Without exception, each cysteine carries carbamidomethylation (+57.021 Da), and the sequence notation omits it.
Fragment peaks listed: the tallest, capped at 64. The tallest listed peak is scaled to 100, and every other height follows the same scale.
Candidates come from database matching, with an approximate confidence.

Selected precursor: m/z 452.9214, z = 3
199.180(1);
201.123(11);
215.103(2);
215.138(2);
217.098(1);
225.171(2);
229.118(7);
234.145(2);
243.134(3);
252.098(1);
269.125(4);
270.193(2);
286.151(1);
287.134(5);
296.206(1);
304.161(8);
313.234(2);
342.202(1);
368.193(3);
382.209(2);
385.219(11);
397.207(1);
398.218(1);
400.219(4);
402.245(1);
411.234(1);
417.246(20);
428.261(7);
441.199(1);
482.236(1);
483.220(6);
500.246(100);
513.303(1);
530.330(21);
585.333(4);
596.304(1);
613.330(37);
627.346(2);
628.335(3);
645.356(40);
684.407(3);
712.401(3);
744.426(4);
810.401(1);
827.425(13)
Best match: RLDDLVDLLER
How sure: near certain
Close rivals: none
Formula: C58H101N17O20
Monoisotopic mass: 1355.7409 Da
Explained intensity: 91%
Bonds covered: 8 of 10
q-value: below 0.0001
Organism: Leishmania mexicana
Precursor neutral mass: 1355.742 Da
Stretches of unproven order: R1-L2, E10-R11
Fragment annotation:
  500.25 b4
  645.36 y5
  613.33 b5
  530.33 y4
  417.25 y3
  827.43 b7
  385.22 b3
  201.12 internal-LD-CO
  304.16 y2
  229.12 internal-LD
  483.22 b4-NH3
  287.13 y2-NH3
  400.22 y3-NH3
  744.43 y6
  585.33 a5
  684.41 a6
  712.40 b6
  628.34 y5-NH3
  368.19 b3-NH3
  243.13 internal-LE
  215.14 internal-LE-CO
  215.10 internal-VD
  627.35 y5-H2O
  270.19 b2
  342.20 internal-DLL
  596.30 b5-NH3
  482.24 b4-H2O
  513.30 y4-NH3
  810.40 b7-NH3
  286.15 y2-H2O

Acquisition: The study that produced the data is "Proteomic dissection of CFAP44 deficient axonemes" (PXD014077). Sampled organism(s): Leishmania mexicana MHOM/GT/2001/U1103. Sample details: strain: MHOM/GT/2001/U1103 Cas9 T7; material: flagellar skeletons (axonemes) of promastigotes; genotype: parental (Cas9 T7); extract: detergent- and salt-insoluble flagellar skeleton fraction. Peptides were generated by digestion with trypsin. Acquisition details: instrument Q Exactive, fragmentation HCD.